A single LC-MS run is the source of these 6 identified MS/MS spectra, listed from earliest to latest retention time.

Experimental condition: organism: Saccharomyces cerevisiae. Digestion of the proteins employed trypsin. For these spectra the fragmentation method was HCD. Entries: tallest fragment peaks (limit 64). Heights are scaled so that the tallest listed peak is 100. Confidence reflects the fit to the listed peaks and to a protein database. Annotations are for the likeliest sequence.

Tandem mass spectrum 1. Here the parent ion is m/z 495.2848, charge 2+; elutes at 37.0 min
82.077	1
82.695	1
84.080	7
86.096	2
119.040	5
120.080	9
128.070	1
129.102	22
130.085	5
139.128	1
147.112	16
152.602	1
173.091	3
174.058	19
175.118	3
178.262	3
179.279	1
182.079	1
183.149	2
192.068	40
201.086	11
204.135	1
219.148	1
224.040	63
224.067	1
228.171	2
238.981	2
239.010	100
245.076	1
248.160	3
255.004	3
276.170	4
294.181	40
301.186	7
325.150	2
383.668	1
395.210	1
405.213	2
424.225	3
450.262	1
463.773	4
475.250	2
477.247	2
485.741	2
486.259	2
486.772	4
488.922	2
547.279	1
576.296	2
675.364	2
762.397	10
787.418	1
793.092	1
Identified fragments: y(1) 147.112, y(2) 204.135, y(3) 301.186, y(6) 576.296, y(7) 675.364, y(8) 762.397, b(2) 228.171, y(1)-H2O 129.102, y(1)-NH3 130.085, parent-NH3 2+ 486.772, immonium K-NH3 84.080
Top hit: KVSVSSTPGK (prob. 90%)
PTMs: none | Molecular formula: C42H76N12O15 | Monoisotopic mass: 988.5553 Da | Share of listed intensity explained: 18% | Order not shown by the fragments: K1-V2, S5-T7

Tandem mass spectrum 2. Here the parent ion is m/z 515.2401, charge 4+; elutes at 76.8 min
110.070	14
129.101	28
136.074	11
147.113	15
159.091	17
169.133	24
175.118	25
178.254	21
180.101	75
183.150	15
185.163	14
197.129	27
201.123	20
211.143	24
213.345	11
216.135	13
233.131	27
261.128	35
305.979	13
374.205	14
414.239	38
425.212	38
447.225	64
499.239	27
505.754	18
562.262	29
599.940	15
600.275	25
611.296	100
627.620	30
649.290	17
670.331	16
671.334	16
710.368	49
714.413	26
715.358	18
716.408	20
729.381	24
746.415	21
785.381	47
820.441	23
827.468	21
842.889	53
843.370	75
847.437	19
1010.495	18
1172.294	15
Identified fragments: y(1) 175.118, y(3) 425.212, y(4) 611.296, y(5) 710.368, y(6) 847.437, y(7) 1010.495, y(7) 2+ 505.754, y(10) 2+ 670.331, y(10) 3+ 447.225, y(14) 3+ 599.940, b(2) 261.128, b(3) 374.205, b(2)-CH4SO 197.129, a(2) 233.131, parent-CH4SO 4+ 499.239, immonium H 110.070, immonium Y 136.074, immonium W 159.091, y(14) 3+ iso1 600.275
Top hit: LM[Oxidation]IDDDSKNYHVWSYR (prob. 99%)
PTMs: oxidation on M2 | Molecular formula: C91H132N24O29S | Monoisotopic mass: 2056.9313 Da | Share of listed intensity explained: 43% | Order not shown by the fragments: L1-M2, S7-N9, S14-Y15

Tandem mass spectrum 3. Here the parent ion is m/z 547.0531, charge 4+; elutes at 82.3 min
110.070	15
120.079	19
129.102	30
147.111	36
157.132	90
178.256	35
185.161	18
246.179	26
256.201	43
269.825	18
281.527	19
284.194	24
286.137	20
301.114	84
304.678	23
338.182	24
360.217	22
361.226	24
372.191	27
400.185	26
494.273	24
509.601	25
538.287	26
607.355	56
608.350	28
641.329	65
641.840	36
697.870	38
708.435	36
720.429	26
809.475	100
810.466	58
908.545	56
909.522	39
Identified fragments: y(1) 147.111, y(2) 246.179, y(4) 494.273, y(5) 607.355, y(6) 720.429, b(3) 338.182, b(12) 2+ 641.329, b(13) 2+ 697.870, y(1)-H2O 129.102, immonium H 110.070
Top hit: SIHITGVSNKEDLALIM[Oxidation]TVK (prob. 90%)
PTMs: oxidation on M17 | Molecular formula: C95H165N25O31S | Monoisotopic mass: 2184.1824 Da | Share of listed intensity explained: 28% | Order not shown by the fragments: S1-H3, I4-D12, M17-T18

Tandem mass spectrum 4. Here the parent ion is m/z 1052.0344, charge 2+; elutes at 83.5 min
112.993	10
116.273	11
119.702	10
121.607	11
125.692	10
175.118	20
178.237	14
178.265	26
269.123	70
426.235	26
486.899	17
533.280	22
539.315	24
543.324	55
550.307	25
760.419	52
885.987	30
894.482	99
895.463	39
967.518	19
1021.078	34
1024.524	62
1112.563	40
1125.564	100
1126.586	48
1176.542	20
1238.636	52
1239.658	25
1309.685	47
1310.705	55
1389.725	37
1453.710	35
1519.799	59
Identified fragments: y(1) 175.118, y(5) 543.324, y(10) 1024.524, y(11) 1125.564, y(12) 1238.636, y(13) 1309.685, y(15) 1519.799, y(15) 2+ 760.419, y(18) 2+ 894.482, int. PGN 269.123
Top hit: WEPGNPIAITGAHTDSPALR (prob. 90%)
PTMs: none | Molecular formula: C93H143N27O29 | Monoisotopic mass: 2102.0545 Da | Share of listed intensity explained: 51% | Order not shown by the fragments: W1-E2, P3-N5, P6-I7, G11-D15, S16-L19

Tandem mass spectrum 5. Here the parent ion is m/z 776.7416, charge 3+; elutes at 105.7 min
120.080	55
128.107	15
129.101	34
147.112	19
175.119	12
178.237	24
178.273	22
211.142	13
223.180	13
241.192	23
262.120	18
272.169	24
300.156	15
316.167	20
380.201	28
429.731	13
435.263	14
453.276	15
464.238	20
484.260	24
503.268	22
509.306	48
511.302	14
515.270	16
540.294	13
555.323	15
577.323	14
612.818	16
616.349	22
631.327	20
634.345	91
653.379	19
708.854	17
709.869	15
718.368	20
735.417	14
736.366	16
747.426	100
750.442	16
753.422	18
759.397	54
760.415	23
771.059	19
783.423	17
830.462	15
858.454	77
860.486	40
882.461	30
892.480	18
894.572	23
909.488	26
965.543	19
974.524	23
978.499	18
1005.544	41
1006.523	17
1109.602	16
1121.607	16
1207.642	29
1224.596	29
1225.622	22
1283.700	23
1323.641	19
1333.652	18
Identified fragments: y(1) 147.112, y(6) 753.422, y(7) 882.461, y(9) 1109.602, y(10) 2+ 612.818, b(4) 484.260, b(5) 631.327, b(5) 2+ 316.167, b(6) 759.397, b(6) 2+ 380.201, b(7) 858.454, b(7) 2+ 429.731, b(8) 1005.544, b(8) 2+ 503.268, b(11) 1333.652, y(1)-H2O 129.101, y(6)-H2O 735.417, b(2)-NH3 2+ 120.080, a(7) 830.462, parent-NH3 3+ 771.059
Top hit: RVNNFQVFVDNIEHLENLK (prob. 99%)
PTMs: none | Molecular formula: C104H162N30O31 | Monoisotopic mass: 2327.2022 Da | Share of listed intensity explained: 35% | Order not shown by the fragments: R1-N4, H14-L18

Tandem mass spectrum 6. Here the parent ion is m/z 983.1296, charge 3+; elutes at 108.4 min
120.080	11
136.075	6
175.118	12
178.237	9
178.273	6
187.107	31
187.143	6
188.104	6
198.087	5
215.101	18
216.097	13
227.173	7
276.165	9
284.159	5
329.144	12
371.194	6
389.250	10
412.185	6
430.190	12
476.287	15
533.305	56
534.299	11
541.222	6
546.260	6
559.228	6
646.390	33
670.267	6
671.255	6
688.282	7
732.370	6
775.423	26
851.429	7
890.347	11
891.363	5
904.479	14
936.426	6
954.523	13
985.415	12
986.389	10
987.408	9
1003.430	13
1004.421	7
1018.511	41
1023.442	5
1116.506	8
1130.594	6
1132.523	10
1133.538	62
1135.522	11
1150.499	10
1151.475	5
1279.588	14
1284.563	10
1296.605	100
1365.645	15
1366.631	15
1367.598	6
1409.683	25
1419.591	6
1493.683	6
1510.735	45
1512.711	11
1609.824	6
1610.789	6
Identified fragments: y(1) 175.118, y(2) 276.165, y(3) 389.250, y(4) 476.287, y(5) 533.305, y(6) 646.390, y(7) 775.423, y(8) 904.479, y(9) 1018.511, y(10) 1133.538, y(11) 1296.605, y(12) 1409.683, y(13) 1510.735, y(14) 1609.824, b(2) 215.101, b(3) 329.144, b(4) 430.190, b(5) 559.228, b(6) 688.282, b(8) 890.347, b(9) 1003.430, b(10) 1150.499, y(10)-NH3 1116.506, y(11)-NH3 1279.588, y(13)-NH3 1493.683, b(4)-H2O 412.185, b(5)-H2O 541.222, b(6)-H2O 670.267, b(6)-NH3 671.255, b(9)-H2O 985.415, b(9)-NH3 986.389, a(2) 187.107, int. NT-CO 188.104, int. NT-H2O 198.087, int. NT 216.097, immonium F 120.080, immonium Y 136.075
Top hit: DVNTEESDLFSTVTLYDNEEIGSLTR (prob. 99%)
PTMs: none | Molecular formula: C125H195N31O51 | Monoisotopic mass: 2946.3618 Da | Share of listed intensity explained: 76% | Order not shown by the fragments: D1-V2, S7-D8, S11-T12